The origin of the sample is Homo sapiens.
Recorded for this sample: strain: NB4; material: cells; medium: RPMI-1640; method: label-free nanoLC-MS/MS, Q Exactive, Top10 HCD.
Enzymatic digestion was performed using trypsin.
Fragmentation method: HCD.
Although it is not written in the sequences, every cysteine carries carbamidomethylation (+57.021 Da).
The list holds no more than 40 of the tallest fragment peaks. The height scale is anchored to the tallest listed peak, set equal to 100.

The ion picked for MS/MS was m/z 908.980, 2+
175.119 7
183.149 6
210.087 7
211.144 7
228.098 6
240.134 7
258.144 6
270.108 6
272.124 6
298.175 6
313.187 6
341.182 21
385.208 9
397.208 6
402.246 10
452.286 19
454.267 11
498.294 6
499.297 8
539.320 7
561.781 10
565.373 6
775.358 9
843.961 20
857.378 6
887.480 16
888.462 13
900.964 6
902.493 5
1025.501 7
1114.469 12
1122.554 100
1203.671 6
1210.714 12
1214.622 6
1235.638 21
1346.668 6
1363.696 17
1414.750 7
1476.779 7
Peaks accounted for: y1 175.119, y3 402.246, y6 775.358, y8 1025.501, y9 1122.554, y9++ 561.781, y10 1235.638, y11 1363.696, y12 1476.779, y14++ 843.961, b2 228.098, b3 341.182, b4 454.267, y11-NH3 1346.668, b2-H2O 210.087, a3 313.187, PL-CO internal 183.149, PL internal 211.144, PLLQ internal 452.286, PLLQL internal 565.373
Interpretation: (+43.01)-SPLLQLPHIEEDNLR (confidence 99%)
From protein: Translocation protein SEC63 homolog (SEC63, Q9UGP8)
Observed mass: 1815.945 Da
Residues the ladder does not order: H8-I9, E10-D12, N13-L14